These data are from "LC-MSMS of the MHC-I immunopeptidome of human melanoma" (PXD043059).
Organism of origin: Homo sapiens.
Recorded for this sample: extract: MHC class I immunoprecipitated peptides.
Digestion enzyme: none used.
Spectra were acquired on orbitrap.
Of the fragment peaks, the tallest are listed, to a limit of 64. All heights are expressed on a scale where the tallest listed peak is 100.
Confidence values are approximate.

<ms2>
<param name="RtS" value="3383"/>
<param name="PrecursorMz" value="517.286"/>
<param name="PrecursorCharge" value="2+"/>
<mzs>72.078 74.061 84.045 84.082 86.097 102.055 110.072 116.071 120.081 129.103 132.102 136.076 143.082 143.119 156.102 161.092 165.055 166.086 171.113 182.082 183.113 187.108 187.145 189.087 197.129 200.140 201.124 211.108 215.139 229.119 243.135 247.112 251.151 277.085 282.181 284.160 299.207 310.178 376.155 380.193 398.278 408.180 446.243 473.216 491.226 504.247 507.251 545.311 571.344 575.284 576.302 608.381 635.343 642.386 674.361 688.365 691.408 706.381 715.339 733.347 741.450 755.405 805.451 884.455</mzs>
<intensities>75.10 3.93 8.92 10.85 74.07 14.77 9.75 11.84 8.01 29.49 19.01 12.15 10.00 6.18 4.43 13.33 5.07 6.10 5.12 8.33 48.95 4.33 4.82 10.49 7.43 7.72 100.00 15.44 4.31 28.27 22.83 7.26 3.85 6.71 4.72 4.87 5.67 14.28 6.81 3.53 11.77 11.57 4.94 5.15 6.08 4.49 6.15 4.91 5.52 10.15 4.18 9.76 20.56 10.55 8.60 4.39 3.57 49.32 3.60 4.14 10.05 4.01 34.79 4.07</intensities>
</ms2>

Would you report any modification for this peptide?
Yes, it carries oxidation on M7.

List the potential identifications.
EVVAKVM(+15.99)EL
Assignment confidence: confident, 99%
Other possibilities: -

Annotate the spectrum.
132.102  y1
408.180  y3
507.251  y4
635.343  y5
706.381  y6
805.451  y7
229.119  b2
243.135  y2-H2O
571.344  y5-CH4SO
642.386  y6-CH4SO
688.365  y6-H2O
741.450  y7-CH4SO
211.108  b2-H2O
310.178  b3-H2O
608.381  b6-H2O
755.405  b7-H2O
884.455  b8-H2O
102.055  a1
201.124  a2
143.119  internal-VA-CO
171.113  internal-VA
200.140  internal-AK
247.112  internal-VM(+15.99)
277.085  internal-M(+15.99)E
299.207  internal-VAK
376.155  internal-VM(+15.99)E
398.278  internal-VVAK
446.243  internal-AKVM(+15.99)
504.247  internal-KVM(+15.99)E
84.045  immonium E-H2O
84.082  immonium K-NH3
86.097  immonium L/I

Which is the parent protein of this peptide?
Exportin-6 (XPO6, Q96QU8), residues 495 to 503.

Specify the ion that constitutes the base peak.
Assignment for m/z 201.124: a2, i.e. the first 2 residues (EV), charge 1+, minus CO.